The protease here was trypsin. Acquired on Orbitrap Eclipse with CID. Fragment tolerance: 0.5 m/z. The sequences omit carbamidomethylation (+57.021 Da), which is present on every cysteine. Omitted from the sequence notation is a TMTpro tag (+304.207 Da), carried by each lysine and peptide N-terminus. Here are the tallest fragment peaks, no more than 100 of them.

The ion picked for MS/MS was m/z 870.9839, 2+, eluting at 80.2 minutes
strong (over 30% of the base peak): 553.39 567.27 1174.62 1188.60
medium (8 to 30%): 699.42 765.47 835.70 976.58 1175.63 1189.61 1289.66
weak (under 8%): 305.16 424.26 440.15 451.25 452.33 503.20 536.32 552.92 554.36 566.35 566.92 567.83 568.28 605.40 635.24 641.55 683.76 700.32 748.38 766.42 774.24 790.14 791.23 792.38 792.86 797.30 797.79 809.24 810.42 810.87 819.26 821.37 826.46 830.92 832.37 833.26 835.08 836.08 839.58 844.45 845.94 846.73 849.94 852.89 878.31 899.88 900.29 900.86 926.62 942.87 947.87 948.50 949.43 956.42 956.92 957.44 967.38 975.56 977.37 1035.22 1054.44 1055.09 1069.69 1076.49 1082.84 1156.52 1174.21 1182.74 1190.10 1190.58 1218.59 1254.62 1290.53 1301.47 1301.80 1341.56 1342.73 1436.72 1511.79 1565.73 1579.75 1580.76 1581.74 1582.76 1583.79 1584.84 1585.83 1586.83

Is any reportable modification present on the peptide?
No modifications to list.

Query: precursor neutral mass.
Result 1739.953 Da; calc: (m/z − 1.00728) × 2.

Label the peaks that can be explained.
440.15 -> y4, 553.39 -> y5 +L, 765.47 -> y7 +PD, 1174.62 -> y11, 1289.66 -> y12 +D, 452.33 -> b1 +F, 567.27 -> b2 +D, 792.38 -> b4 +PQ, 976.58 -> b6 +AI, 1188.60 -> b8 +PD, 1301.80 -> b9 +L, 948.50 -> a6, 554.36 -> y5+i, 766.42 -> y7+i, 1175.63 -> y11+i, 1189.61 -> b8+i, 1290.53 -> y12+i

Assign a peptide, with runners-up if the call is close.
FDPQAIPDLPAPR
ID confidence: 0.99

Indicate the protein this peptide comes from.
NAD-glutamate dehydrogenase (J4032_31900, A0ABY3WY78), residues 821 to 833 (shared; other genes: 1).